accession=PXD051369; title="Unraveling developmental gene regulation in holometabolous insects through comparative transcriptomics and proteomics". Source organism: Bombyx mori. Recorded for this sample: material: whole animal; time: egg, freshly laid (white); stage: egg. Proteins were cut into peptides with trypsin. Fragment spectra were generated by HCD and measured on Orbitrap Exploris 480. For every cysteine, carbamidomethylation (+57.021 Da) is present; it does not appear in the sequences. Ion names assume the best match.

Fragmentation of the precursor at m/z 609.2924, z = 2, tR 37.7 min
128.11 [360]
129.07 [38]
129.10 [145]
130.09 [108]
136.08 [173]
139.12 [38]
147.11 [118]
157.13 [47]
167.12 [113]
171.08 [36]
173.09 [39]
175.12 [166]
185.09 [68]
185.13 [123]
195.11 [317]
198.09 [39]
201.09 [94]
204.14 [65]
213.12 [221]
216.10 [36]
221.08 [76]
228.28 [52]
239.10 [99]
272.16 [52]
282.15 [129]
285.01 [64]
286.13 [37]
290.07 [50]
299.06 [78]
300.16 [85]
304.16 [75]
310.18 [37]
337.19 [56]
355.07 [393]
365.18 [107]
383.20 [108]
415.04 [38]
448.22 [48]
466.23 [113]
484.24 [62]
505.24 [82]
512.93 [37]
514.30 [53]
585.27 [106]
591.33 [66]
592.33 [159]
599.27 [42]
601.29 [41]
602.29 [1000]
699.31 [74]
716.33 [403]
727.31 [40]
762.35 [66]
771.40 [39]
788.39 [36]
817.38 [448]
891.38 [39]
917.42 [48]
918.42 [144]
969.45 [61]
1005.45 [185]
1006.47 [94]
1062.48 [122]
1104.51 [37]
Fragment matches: 128.11 a1; 175.12 y1; 185.09 int. PS; 185.13 a2; 195.11 b2-H2O; 198.09 int. TN-H2O; 213.12 b2; 216.10 int. TN; 272.16 a3; 282.15 b3-H2O; 300.16 b3; 304.16 y2; 383.20 b4-H2O; 484.24 b5-H2O; 505.24 y4; 585.27 y5-NH3; 599.27 b6-NH3; 602.29 y5; 699.31 y6-NH3; 716.33 y6; 817.38 y7; 918.42 y8; 1005.45 y9; 1062.48 y10
Call: [Acetyl]-LGSTTNPSNER
Match confidence: probable
Also possible: -
Elemental formula: C48H80N16O21 | Calculated monoisotopic mass: 1216.5684 Da | Share of listed intensity explained: 59% | Bonds covered: 9 of 10 | Order not fixed by the main ion series: S8-N9